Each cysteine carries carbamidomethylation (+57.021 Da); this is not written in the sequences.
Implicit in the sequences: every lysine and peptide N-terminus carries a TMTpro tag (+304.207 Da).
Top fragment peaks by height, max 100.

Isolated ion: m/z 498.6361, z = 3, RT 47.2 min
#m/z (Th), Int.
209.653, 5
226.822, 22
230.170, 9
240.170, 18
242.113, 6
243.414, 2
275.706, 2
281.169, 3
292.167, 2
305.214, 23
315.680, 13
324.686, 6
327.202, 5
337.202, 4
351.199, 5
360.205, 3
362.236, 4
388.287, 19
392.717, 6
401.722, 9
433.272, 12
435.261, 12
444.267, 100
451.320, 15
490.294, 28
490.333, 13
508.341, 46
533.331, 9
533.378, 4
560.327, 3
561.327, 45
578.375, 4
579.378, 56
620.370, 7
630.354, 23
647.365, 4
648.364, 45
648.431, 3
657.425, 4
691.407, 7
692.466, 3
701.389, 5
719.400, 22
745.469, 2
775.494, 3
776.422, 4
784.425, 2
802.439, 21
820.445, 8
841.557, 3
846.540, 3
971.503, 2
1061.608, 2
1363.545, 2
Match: GAGASAT(-18.01)LAGK, probability 0.90
Modifications: dehydration on T7; Chemical formula: C53[13C]14H114N14[15N]4O19; Calculated monoisotopic mass: 1492.8859 Da; Mass error: +0.4 ppm; Matched intensity: 56%; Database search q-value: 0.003; From protein: Large ribosomal subunit protein uL2 (rplB, Q6MJ17); Protein positions: 157-167
Assigned peaks: 451.32 -> y1 | 508.34 -> y2 | 579.38 -> y3 | 692.47 -> y4 | 775.49 -> y5 | 846.54 -> y6 | 362.24 -> b1 | 433.27 -> b2 | 490.29 -> b3 | 561.33 -> b4 | 648.36 -> b5 | 719.40 -> b6 | 802.44 -> b7 | 490.33 -> y2-H2O | 630.35 -> b5-H2O | 701.39 -> b6-H2O | 784.43 -> b7-H2O | 620.37 -> a5 | 691.41 -> a6 | 242.11 -> internal-SAT(-18.01) | 305.21 -> intact tag

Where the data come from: Proteins were cut into peptides with trypsin. The instrument was Orbitrap Fusion Lumos.